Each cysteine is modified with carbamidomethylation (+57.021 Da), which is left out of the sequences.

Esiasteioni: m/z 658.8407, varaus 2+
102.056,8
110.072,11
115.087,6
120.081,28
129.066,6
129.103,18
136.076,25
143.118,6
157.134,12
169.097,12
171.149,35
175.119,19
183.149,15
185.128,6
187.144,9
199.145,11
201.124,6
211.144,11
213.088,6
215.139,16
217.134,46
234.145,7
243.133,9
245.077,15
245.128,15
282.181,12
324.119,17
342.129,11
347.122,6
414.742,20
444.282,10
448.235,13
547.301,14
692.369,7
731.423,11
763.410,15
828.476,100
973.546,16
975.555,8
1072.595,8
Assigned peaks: {"175.119": "y1", "448.235": "y4", "547.301": "y5", "731.423": "y7", "828.476": "y8", "414.742": "y8²⁺", "1072.595": "y10", "245.077": "b2", "342.129": "b3", "324.119": "b3-H2O", "102.056": "a1", "157.134": "internal-AL-CO", "169.097": "internal-PA", "185.128": "internal-AL", "213.088": "internal-DP", "217.134": "internal-PF-CO", "245.128": "internal-PF", "282.181": "internal-PAL", "120.081": "Imm-F"}
Leading candidate: EDPFPALVAMAR
P(correct): 99%
Alternatives: -
Modified residues: none
Molecular formula: C59H93N15O17S
Theoretical neutral mass: 1315.6595 Da
Backbone bonds with an ion: 7 of 11
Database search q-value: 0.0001
Protein: Glycerol-3-phosphate acyltransferase (MXAN_3288, Q1D786)
Residues: 137-148
Protein's organism: Myxococcus xanthus
Observed mass: 1315.667 Da

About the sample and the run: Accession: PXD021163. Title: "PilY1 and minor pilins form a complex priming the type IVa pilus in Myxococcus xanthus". Species of origin: Myxococcus xanthus DK 1622. Recorded for this sample: strain: DK1622 derivative. Digestion was done with trypsin. Data acquired on Q Exactive.